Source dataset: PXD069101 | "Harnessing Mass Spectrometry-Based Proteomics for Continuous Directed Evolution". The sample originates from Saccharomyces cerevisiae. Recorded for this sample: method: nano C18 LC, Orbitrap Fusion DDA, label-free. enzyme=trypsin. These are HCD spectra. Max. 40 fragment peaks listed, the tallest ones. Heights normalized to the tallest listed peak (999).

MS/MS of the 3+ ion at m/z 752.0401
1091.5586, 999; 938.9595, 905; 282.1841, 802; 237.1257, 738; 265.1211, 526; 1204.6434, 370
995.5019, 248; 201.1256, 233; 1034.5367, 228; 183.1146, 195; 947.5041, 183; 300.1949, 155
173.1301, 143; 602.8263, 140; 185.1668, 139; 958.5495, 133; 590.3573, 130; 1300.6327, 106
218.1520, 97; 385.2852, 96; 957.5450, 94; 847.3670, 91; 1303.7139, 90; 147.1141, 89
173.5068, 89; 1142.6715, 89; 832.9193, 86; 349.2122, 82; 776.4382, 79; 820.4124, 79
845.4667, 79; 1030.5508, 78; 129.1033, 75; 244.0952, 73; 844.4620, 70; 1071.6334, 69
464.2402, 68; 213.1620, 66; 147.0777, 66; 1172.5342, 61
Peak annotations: 129.1033 is y1-18; 147.1141 is y1; 237.1257 is a2; 265.1211 is b2; 282.1841 is int API; 349.2122 is y3; 464.2402 is y4; 820.4124 is y7; 832.9193 is y14^2; 938.9595 is y16^2; 995.5019 is y17^2; 1030.5508 is y9
Top candidate: TYLPDEDRYAPIDQIDTTK (prob. 90%)
Elemental formula: C99H152N24O36 | Error: +8.1 ppm | Cleavages seen: 8 of 18 | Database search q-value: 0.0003 | Measured neutral mass: 2253.098 Da | Specificity: one end was not made by the enzyme